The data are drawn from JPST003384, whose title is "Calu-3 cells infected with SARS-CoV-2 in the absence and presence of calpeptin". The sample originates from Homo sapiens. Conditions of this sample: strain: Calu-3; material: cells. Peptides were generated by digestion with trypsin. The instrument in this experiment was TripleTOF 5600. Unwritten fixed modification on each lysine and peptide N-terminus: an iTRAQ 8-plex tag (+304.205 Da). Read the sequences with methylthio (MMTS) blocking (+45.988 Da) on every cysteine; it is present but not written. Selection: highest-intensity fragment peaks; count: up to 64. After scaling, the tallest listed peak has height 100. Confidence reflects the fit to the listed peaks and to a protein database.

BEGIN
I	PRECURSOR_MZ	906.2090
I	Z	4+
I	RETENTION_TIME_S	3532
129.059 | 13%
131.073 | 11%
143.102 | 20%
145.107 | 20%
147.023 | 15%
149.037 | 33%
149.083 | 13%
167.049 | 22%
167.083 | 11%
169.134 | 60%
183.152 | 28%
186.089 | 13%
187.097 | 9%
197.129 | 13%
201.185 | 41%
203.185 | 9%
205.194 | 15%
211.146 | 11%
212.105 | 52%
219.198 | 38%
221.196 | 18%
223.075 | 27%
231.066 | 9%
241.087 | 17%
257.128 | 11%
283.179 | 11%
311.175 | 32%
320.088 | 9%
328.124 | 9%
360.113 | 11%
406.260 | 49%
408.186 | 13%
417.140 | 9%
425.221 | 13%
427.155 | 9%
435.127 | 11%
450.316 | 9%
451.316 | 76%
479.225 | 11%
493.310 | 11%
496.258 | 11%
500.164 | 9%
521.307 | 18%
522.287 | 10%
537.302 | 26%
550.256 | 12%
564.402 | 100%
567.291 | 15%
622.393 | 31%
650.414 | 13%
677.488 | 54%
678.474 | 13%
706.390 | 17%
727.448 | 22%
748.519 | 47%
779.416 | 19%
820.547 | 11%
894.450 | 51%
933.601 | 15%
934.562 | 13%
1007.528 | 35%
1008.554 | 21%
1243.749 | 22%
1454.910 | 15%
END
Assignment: TMLEDLGM(ox)DDEGDDDPVPLPNVNAAILK, highly likely, 90%
Mods: oxidation on M8; Calculated mass: 3620.8051 Da; Mass error: +0.5 ppm; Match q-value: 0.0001; Source protein: S-phase kinase-associated protein 1 (SKP1, P63208); Protein positions: 29-56; Species: Homo sapiens; Precursor neutral mass: 3620.807 Da; Order not fixed by the main ion series: L3-E4, G7-V17, P18-L19, P20-V22, N23-A24
Annotated peaks:
m/z 320.088: GM(ox)D internal
m/z 406.260: b1
m/z 451.316: y1
m/z 521.307: PLPNV internal
m/z 537.302: b2
m/z 564.402: y2
m/z 622.393: y9^2
m/z 677.488: y3
m/z 727.448: y11^2
m/z 748.519: y4
m/z 779.416: b4
m/z 894.450: b5
m/z 933.601: y6
m/z 1007.528: b6
m/z 1243.749: y9